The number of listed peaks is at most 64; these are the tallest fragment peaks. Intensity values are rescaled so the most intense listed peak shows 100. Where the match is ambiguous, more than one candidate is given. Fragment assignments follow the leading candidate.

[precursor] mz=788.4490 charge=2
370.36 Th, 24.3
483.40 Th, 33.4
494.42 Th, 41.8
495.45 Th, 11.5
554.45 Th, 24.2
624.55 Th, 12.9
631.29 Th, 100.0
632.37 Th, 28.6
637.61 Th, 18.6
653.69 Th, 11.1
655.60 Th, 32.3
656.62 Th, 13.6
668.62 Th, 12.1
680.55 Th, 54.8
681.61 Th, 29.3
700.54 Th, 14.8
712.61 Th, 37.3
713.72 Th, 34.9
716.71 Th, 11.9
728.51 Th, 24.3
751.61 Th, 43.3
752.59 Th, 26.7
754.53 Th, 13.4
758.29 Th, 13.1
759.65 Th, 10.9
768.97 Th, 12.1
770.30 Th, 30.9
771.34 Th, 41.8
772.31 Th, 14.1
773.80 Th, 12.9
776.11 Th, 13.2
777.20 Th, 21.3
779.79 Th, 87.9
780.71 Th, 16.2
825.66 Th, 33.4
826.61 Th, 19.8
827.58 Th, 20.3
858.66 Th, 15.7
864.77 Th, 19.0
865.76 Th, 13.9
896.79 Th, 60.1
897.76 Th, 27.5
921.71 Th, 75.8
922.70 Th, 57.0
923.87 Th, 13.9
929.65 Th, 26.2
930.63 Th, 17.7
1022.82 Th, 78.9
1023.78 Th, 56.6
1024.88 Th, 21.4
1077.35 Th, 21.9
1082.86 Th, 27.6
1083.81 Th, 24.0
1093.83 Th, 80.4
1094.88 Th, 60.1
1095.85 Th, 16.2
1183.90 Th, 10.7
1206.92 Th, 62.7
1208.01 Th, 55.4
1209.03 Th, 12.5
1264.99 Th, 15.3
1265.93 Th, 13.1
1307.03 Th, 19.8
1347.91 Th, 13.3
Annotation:
494.42 y4
680.55 y5 +W
751.61 y6 +A
864.77 y7 +I
921.71 y8 +G
1022.82 y9 +T
1093.83 y10 +A
1206.92 y11 +I
653.69 y12^2 +V
370.36 b5
483.40 b6 +I
554.45 b7 +A
655.60 b8 +T
712.61 b9 +G
825.66 b10 +I
896.79 b11 +A
1082.86 b12 +W
1183.90 b13 +T
637.61 b8-H2O
1264.99 b14-H2O
779.79 parent-H2O^2
495.45 y4 M+1
656.62 b8 M+1
681.61 y5 M+1
752.59 y6 M+1
826.61 b10 M+1
897.76 b11 M+1
922.70 y8 M+1
1023.78 y9 M+1
1083.81 b12 M+1
1094.88 y10 M+1
1208.01 y11 M+1
1265.93 b14-H2O M+1
Candidate: AAGAVIATGIAWTVFK, probability 0.99
Mods: none | Molecular formula: C75H118N18O19 | Intensity explained: 66% | Residues the ladder does not order: A1-A4, V14-K16

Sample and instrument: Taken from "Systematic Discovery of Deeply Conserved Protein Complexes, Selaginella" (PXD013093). The material is from Selaginella moellendorffii. Experimental condition: run type: fraction series; material: green tissue; extract: native protein extract, size exclusion chromatography; fraction: SEC fraction 05. The protease here was trypsin. Measured on Orbitrap Fusion Lumos. Expect fragment mass errors of up to 0.5 m/z.